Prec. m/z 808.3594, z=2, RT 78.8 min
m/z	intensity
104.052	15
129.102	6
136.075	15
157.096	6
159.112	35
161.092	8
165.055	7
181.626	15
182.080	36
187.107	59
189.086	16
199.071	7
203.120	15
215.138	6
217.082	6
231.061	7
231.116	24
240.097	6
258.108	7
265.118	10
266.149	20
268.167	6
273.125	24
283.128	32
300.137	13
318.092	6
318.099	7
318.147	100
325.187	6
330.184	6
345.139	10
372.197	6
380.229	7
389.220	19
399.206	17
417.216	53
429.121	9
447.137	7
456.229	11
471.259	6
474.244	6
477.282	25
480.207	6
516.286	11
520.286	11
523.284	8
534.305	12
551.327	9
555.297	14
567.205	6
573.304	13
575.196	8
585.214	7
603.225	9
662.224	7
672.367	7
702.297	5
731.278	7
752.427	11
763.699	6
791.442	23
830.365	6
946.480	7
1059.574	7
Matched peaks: 182.080 [y1], 283.128 [y2], 187.107 [b2], 318.147 [b3], 417.216 [b4], 516.286 [b5], 573.304 [b6], 672.367 [b7], 265.118 [y2-H2O], 480.207 [y4-H2O], 300.137 [b3-H2O], 399.206 [b4-H2O], 555.297 [b6-H2O], 159.112 [a2], 389.220 [a4], 129.102 [int VG-CO], 157.096 [int VG], 161.092 [int ST-CO], 189.086 [int ST], 199.071 [int SE-H2O], 203.120 [int VM-CO], 217.082 [int SE], 231.061 [int DD], 231.116 [int VM], 240.097 [int EQ-H2O], 258.108 [int EQ], 318.092 [int DDS], 330.184 [int VMV], 345.139 [int SEQ], 447.137 [int DDSE], 104.052 [M immonium], 136.075 [Y immonium]
Peptide: SVMVVGVDDSEQSTY
Est. probability: 99%
Mods: none
Elemental formula: C67H106N16O28S
Explained intensity: 66%
Cleavages seen: 8 of 14
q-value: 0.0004
Neutral mass: 1614.704 Da
Peptide ends: one end was not made by the enzyme
Stretches of unproven order: S1-V2, D8-S13

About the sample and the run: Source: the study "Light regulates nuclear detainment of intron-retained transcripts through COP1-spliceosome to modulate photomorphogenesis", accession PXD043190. The origin of the sample is Arabidopsis thaliana. Sample conditions: genotype: DCS2 overexpression (YFP tag); treatment: immunoprecipitation bait DCS2 (YFP tag). Proteins were cut into peptides with trypsin. Mass spectrometer: Orbitrap Fusion. Fragmentation method: HCD.